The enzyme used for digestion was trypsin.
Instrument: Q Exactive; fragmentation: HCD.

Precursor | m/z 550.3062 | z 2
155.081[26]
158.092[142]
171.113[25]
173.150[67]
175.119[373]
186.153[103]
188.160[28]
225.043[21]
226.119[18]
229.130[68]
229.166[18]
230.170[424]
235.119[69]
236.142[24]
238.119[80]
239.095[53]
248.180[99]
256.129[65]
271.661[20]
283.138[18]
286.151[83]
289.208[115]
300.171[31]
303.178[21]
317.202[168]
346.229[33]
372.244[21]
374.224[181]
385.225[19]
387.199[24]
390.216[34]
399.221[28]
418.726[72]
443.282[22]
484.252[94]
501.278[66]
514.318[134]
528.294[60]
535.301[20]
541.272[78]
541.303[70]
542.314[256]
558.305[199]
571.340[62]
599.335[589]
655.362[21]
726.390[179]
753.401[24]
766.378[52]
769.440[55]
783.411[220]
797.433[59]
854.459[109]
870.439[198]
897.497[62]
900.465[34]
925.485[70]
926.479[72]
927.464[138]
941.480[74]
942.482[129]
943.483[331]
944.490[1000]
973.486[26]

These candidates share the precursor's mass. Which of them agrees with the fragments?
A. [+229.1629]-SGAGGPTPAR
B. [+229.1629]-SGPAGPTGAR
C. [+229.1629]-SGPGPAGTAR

B fits best. The b and y ions that match come to 9 for A, 12 for B and 9 for C.

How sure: very strong, 99%
Labelled peaks: {"b5": 599.335, "cleaved tag": 230.170, "y1": 175.119, "b4": 542.314, "y9": 783.411, "y6": 558.305, "b2": 374.224, "y8": 726.390, "b1": 317.202, "y1-NH3": 158.092, "a4": 514.318, "a1": 289.208, "b8": 854.459, "y5-NH3": 484.252, "y3-NH3": 286.151, "internal GPT-H2O": 238.119, "y6-NH3": 541.272, "p-H2O++": 541.303, "y2-NH3": 229.130, "y5": 501.278, "internal GPT": 256.129, "a5": 571.340, "b7": 797.433, "a7": 769.440, "y9-NH3": 766.378, "a2": 346.229, "internal GP": 155.081, "y4-NH3": 387.199, "a3": 443.282, "y3": 303.178, "internal GPA": 226.119, "internal GPAG": 283.138}